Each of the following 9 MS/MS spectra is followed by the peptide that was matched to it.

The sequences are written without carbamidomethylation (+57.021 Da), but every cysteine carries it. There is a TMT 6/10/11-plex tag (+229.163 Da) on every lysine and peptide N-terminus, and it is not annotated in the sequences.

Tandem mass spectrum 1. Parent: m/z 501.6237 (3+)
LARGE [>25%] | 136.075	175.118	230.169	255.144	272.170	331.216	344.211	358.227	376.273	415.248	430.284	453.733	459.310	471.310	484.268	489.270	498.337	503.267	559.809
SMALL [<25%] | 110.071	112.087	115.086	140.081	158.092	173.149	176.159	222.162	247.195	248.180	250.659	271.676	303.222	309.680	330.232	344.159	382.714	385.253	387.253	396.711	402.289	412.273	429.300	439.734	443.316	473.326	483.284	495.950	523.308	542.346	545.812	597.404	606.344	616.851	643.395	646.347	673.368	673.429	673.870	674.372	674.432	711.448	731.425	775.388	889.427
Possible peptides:
1. NRYENVIIPR (prob. 99%)
Modifications: only the fixed ones
Formula: C64[13C]4H112N19[15N]O18
Theoretical neutral mass: 1501.8568 Da
Cleavages seen: 8 of 9
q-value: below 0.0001
From protein: E1A-binding protein p400 (Ep400, Q8CHI8)
Residues the ladder does not order: Y3-E4
Peak annotations: 112.087 imm R-NH3, 136.075 imm Y, 158.092 y1-NH3, 175.118 y1, 230.169 tag ion, 250.659 b2++, 255.144 y2-NH3, 272.170 y2, 344.211 b1, 385.253 y3, 396.711 b4++, 453.733 b5++, 483.284 b2-NH3, 495.950 parent-NH3+++, 498.337 y4, 503.267 b6++, 559.809 b7++, 597.404 y5, 646.347 b3-NH3, 711.448 y6, 775.388 b4-NH3, 889.427 b5-NH3

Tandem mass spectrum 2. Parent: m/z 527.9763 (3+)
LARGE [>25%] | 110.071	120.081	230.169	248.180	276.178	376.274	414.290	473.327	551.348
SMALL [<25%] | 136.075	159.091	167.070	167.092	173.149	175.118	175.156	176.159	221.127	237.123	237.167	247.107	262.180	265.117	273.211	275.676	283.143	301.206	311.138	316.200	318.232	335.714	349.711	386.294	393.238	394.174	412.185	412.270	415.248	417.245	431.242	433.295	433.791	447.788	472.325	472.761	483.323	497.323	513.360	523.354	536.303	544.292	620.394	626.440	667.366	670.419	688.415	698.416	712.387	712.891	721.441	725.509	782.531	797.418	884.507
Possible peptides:
1. ALHFYTFPK (prob. 99%)
Modifications: only the fixed ones
Formula: C73[13C]8H118N14[15N]2O16
Theoretical neutral mass: 1580.9121 Da
Cleavages seen: 8 of 8
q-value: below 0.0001
From protein: THAP domain-containing protein 11 (Thap11, Q9JJD0)
Residues the ladder does not order: none
Peak annotations: 110.071 imm H, 120.081 imm F, 136.075 imm Y, 230.169 tag ion, 237.123 YT-CO internal, 237.167 y2++, 247.107 YT-H2O internal, 265.117 YT internal, 273.211 a1, 276.178 b3++, 283.143 FY-CO internal, 301.206 b1, 311.138 FY internal, 349.711 b4++, 376.274 y1, 386.294 a2, 394.174 FYT-H2O internal, 412.185 FYT internal, 414.290 b2, 431.242 b5++, 472.761 b6-H2O++, 473.327 y2, 523.354 a3, 551.348 b3, 620.394 y3, 670.419 a4, 698.416 b4, 721.441 y4, 884.507 y5

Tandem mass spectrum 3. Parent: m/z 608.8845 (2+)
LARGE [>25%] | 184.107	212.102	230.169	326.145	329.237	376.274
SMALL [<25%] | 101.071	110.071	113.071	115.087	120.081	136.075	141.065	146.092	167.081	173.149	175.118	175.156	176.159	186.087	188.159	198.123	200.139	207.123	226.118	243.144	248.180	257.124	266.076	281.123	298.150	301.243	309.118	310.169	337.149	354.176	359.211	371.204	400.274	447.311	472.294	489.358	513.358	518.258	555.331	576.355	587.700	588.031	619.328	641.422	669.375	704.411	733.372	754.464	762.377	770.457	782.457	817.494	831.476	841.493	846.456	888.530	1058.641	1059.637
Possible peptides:
1. VALQEAK (prob. 99%)
Modifications: only the fixed ones
Formula: C49[13C]8H99N11[15N]2O15
Theoretical neutral mass: 1215.7593 Da
Cleavages seen: 6 of 6
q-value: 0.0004
From protein: Cyclin-L1 (Ccnl1, Q52KE7)
Residues the ladder does not order: none
Peak annotations: 101.071 imm Q, 230.169 tag ion, 301.243 a1, 329.237 b1, 376.274 y1, 400.274 b2, 447.311 y2, 513.358 b3, 576.355 y3, 641.422 b4, 704.411 y4, 770.457 b5, 817.494 y5, 841.493 b6, 888.530 y6

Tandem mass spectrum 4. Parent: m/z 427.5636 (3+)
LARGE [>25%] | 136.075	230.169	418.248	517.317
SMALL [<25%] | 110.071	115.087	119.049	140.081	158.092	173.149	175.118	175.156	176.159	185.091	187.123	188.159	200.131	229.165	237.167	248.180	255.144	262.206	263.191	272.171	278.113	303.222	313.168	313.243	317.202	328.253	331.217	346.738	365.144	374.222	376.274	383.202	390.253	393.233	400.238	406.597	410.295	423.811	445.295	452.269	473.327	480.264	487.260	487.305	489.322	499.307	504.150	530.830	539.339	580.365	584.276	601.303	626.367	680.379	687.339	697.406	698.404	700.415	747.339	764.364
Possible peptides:
1. TSVYNSQPR (prob. 99%)
Modifications: only the fixed ones
Formula: C52[13C]4H90N15[15N]O18
Theoretical neutral mass: 1279.6724 Da
Cleavages seen: 7 of 8
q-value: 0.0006
Residues the ladder does not order: S6-Q7
Peak annotations: 136.075 imm Y, 158.092 y1-NH3, 175.118 y1, 230.169 tag ion, 255.144 y2-NH3, 272.171 y2, 278.113 YN internal, 303.222 a1, 331.217 b1, 365.144 YNS internal, 383.202 y3-NH3, 390.253 a2, 418.248 b2, 487.260 y4, 489.322 a3, 499.307 b3-H2O, 517.317 b3, 584.276 y5-NH3, 601.303 y5, 680.379 b4, 747.339 y6-NH3, 764.364 y6

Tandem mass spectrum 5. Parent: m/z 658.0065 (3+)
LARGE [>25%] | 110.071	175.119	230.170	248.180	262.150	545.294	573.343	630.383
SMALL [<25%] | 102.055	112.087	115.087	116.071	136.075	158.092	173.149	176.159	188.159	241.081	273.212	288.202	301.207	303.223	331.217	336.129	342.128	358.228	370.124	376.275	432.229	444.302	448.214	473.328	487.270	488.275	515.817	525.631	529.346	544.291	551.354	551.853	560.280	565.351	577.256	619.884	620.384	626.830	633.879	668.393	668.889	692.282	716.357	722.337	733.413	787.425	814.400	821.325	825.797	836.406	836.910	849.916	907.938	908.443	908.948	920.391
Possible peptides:
1. APCTGPSREEELAAVR (prob. 90%)
Modifications: only the fixed ones
Formula: C79[13C]4H139N24[15N]O28S
Theoretical neutral mass: 1971.0047 Da
Cleavages seen: 7 of 15
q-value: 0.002
From protein: Multiple myeloma tumor-associated protein 2 homolog (Mmtag2, Q99LX5)
Residues the ladder does not order: P2-G5, P6-E9, L12-A13
Peak annotations: 102.055 imm E, 112.087 imm R-NH3, 158.092 y1-NH3, 175.119 y1, 230.170 tag ion, 273.212 a1, 301.207 b1, 529.346 y5, 716.357 b5, 722.337 b11++, 787.425 y7, 814.400 b13++, 836.406 y15++, 836.910 y15++ isotope, 849.916 b14++

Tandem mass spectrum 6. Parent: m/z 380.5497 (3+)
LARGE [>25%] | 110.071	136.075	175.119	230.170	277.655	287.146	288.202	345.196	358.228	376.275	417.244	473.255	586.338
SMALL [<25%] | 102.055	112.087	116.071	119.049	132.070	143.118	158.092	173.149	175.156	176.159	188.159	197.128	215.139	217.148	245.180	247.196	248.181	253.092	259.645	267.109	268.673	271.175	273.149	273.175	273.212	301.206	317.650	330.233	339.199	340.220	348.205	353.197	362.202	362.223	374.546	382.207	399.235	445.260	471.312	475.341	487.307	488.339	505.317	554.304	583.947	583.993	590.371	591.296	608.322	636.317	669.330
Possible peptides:
1. QLDHELR (prob. 99%)
Modifications: only the fixed ones
Formula: C46[13C]4H83N14[15N]O15
Theoretical neutral mass: 1138.6298 Da
Cleavages seen: 6 of 6
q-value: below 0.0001
From protein: [F-actin]-monooxygenase MICAL1 (Mical1, Q8VDP3)
Residues the ladder does not order: none
Peak annotations: 102.055 imm E, 110.071 imm H, 112.087 imm R-NH3, 158.092 y1-NH3, 175.119 y1, 230.170 tag ion, 253.092 DH internal, 267.109 HE internal, 271.175 y2-NH3, 277.655 y4++, 288.202 y2, 330.233 a1, 353.197 b4-H2O++, 358.228 b1, 362.202 b4++, 374.546 parent-H2O+++, 399.235 y3-H2O, 417.244 y3, 471.312 b2, 554.304 y4, 586.338 b3, 669.330 y5

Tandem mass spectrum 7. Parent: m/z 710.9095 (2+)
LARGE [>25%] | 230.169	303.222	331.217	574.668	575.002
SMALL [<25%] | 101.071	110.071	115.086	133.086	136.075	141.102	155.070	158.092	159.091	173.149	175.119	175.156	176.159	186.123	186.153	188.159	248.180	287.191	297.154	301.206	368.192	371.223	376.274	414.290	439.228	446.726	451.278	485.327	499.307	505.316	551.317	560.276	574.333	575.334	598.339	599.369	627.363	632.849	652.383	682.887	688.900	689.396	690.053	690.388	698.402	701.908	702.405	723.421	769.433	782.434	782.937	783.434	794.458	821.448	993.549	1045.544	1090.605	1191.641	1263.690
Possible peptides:
1. TPAQAAFEK (prob. 99%)
Modifications: only the fixed ones
Formula: C59[13C]8H107N13[15N]2O18
Theoretical neutral mass: 1419.8128 Da
Cleavages seen: 8 of 8
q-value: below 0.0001
From protein: Protein FAM32A (Fam32a, Q9CR80)
Residues the ladder does not order: none
Peak annotations: 101.071 imm Q, 230.169 tag ion, 297.154 PAQ internal, 303.222 a1, 331.217 b1, 368.192 PAQA internal, 376.274 y1, 439.228 PAQAA internal, 499.307 b3, 505.316 y2, 599.369 a4, 627.363 b4, 652.383 y3, 698.402 b5, 701.908 parent-H2O++, 702.405 parent-H2O++ isotope, 723.421 y4, 769.433 b6, 794.458 y5, 993.549 y7, 1045.544 b8, 1090.605 y8

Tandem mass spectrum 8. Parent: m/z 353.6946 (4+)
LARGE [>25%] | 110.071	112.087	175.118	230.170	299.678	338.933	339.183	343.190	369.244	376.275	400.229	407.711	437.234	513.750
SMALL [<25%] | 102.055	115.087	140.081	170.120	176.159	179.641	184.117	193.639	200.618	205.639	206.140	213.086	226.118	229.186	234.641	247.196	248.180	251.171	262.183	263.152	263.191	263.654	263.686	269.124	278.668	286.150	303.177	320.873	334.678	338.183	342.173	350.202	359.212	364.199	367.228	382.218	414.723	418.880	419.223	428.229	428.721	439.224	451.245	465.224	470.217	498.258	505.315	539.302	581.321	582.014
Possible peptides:
1. RPDEERPQR (prob. 99%)
Modifications: only the fixed ones
Formula: C55[13C]4H99N20[15N]O19
Theoretical neutral mass: 1410.7531 Da
Cleavages seen: 8 of 8
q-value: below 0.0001
From protein: RAS protein activator like-3 (Rasal3, Q8C2K5)
Residues the ladder does not order: none
Peak annotations: 102.055 imm E, 112.087 imm R-NH3, 175.118 y1, 193.639 b1++, 200.618 y3++, 213.086 PD internal, 226.118 PQ internal, 230.170 tag ion, 278.668 y4++, 286.150 y2-NH3, 299.678 b3++, 303.177 y2, 334.678 y5-NH3++, 338.183 b6+++, 343.190 y5++, 364.199 b4++, 382.218 y3-H2O, 400.229 y3, 407.711 y6++, 428.721 b5++, 465.224 y7++, 498.258 b6-NH3++, 513.750 y8++, 539.302 y4-NH3, 581.321 b3-NH3

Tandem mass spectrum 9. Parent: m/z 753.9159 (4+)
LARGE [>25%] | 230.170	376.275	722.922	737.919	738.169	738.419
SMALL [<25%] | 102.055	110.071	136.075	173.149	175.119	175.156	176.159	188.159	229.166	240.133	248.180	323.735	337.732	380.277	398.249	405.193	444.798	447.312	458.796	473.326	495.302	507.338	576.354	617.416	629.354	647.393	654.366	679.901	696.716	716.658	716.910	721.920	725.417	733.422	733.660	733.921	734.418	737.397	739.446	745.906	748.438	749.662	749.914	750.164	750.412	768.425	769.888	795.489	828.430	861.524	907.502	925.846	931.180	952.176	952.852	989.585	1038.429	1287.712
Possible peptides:
1. SKIEM(ox)EETDKEQLTAEAK (prob. 99%)
Modifications: oxidation on M5
Formula: C118[13C]16H226N26[15N]4O44S
Theoretical neutral mass: 3011.6508 Da
Cleavages seen: 9 of 17
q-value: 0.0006
From protein: TNFAIP3-interacting protein 1 (Tnip1, Q9WUU8)
Residues the ladder does not order: S1-K2, I3-E4, M5-E11
Peak annotations: 102.055 imm E, 230.170 tag ion, 337.732 b2++, 376.275 y1, 447.312 y2, 458.796 b4++, 576.354 y3, 647.393 y4, 737.919 parent-CH4SO++++, 738.169 parent-CH4SO++++ isotope, 738.419 parent-CH4SO++++ 2nd isotope, 748.438 y5, 749.662 parent-NH3++++, 749.914 parent-NH3++++ isotope, 750.164 parent-NH3++++ 2nd isotope, 750.412 parent-NH3++++ 3rd isotope, 861.524 y6, 989.585 y7

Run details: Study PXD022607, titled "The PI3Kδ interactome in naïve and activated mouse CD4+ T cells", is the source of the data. Organism: Mus musculus. Sample conditions: material: CD4+ T cell blasts; extract: streptavidin affinity purification; mixed: p110δ-AviTag vs control pull-down, unstimulated vs TCR-stimulated. Proteolytic enzyme: trypsin. The spectra come from Q Exactive Plus, and fragmentation was by HCD.